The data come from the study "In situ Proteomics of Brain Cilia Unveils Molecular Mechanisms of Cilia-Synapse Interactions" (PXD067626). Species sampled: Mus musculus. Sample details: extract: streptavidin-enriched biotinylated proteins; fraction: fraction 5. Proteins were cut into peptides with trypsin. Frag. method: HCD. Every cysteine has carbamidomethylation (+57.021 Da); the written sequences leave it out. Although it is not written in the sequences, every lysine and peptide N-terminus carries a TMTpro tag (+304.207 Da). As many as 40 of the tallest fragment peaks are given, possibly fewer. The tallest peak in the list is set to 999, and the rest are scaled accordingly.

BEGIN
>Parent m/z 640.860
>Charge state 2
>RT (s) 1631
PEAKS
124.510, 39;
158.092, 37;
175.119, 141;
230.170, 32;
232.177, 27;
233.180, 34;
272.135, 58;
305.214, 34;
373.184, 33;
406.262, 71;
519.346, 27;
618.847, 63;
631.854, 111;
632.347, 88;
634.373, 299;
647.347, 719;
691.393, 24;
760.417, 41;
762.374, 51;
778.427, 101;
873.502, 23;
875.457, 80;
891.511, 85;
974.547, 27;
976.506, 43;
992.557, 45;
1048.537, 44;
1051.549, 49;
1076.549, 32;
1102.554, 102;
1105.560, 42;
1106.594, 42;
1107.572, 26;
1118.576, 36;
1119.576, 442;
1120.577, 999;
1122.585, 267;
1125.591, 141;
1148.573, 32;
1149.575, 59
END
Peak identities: 175.119 [y1] | 647.347 [y6] | 762.374 [y7] | 875.457 [y8] | 406.262 [b1] | 519.346 [b2] | 634.373 [b3] | 691.393 [b4] | 778.427 [b5] | 891.511 [b6] | 992.557 [b7] | 1106.594 [b8] | 158.092 [y1-NH3] | 272.135 [y2-NH3] | 373.184 [y3-NH3] | 760.417 [b5-H2O] | 873.502 [b6-H2O] | 974.547 [b7-H2O] | 631.854 [precursor-H2O²⁺] | 632.347 [precursor-NH3²⁺] | 305.214 [intact tag]
Proposed sequence: TLDGSLTNR
Confidence: almost certain, 99%
Elemental formula: C47[13C]7H94N14[15N]2O19
Calculated monoisotopic mass: 1279.7057 Da
Share of listed intensity explained: 46%
Bond coverage: 8 of 8
From protein: N-alpha-acetyltransferase 15, NatA auxiliary subunit (Naa15, Q80UM3)
Termini: one end was not made by the enzyme